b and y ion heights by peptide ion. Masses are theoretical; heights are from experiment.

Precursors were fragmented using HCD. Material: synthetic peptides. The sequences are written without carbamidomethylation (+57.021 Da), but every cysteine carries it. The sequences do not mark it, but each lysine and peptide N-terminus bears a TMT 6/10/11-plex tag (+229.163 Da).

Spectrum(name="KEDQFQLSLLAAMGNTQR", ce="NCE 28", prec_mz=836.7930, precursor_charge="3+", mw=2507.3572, msms={
    175.119: (18, "y1"),
    416.252: (65, "b3++"),
    480.282: (12, "b4++"),
    553.816: (21, "b5++"),
    575.290: (32, "y5"),
    617.845: (94, "b6++"),
    674.387: (91, "b7++"),
    706.330: (35, "y6"),
    717.903: (82, "b8++"),
    774.445: (74, "b9++"),
    777.367: (56, "y7"),
    830.987: (65, "b10++"),
    848.404: (100, "y8"),
    866.506: (88, "b11++"),
    902.024: (59, "b12++"),
    961.488: (44, "y9"),
    1074.572: (21, "y10"),
    1161.604: (47, "y11"),
    1167.630: (9, "b17++"),
    1274.688: (21, "y12")
})

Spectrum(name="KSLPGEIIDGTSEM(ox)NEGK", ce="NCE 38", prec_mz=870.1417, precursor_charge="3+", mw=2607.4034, msms={
    294.218: (2, "b1++"),
    337.734: (9, "b2++"),
    376.276: (11, "y1"),
    394.276: (22, "b3++"),
    412.213: (1, "y5++"),
    433.297: (38, "y2"),
    442.802: (2, "b4++"),
    471.313: (8, "b5++"),
    535.834: (100, "b6++"),
    562.340: (13, "y3"),
    587.428: (8, "b1"),
    592.376: (50, "b7++"),
    648.918: (14, "b8++"),
    674.460: (10, "b2"),
    676.383: (17, "y4"),
    706.432: (34, "b9++"),
    734.942: (9, "b10++"),
    785.466: (5, "b11++"),
    787.544: (18, "b3"),
    823.418: (4, "y5"),
    828.982: (2, "b12++"),
    893.504: (2, "b13++"),
    941.618: (2, "b5"),
    952.461: (1, "y6"),
    1039.493: (3, "y7"),
    1070.661: (15, "b6"),
    1183.745: (7, "b7"),
    1197.562: (3, "y9"),
    1296.829: (1, "b8"),
    1411.856: (3, "b9")
})

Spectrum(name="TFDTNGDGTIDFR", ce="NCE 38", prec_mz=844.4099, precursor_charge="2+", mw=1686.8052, msms={
    175.119: (17, "y1"),
    322.187: (100, "y2"),
    331.218: (12, "b1"),
    437.214: (1, "y3"),
    478.286: (5, "b2"),
    593.313: (23, "b3"),
    651.346: (1, "y5"),
    694.361: (3, "b4"),
    708.367: (23, "y6"),
    808.404: (5, "b5"),
    823.394: (1, "y7"),
    865.425: (2, "b6"),
    880.416: (2, "y8"),
    980.452: (12, "b7"),
    994.459: (1, "y9"),
    1037.474: (3, "b8"),
    1095.506: (7, "y10"),
    1138.521: (3, "b9"),
    1210.533: (2, "y11"),
    1357.602: (2, "y12"),
    1366.632: (6, "b11"),
    1513.701: (1, "b12")
})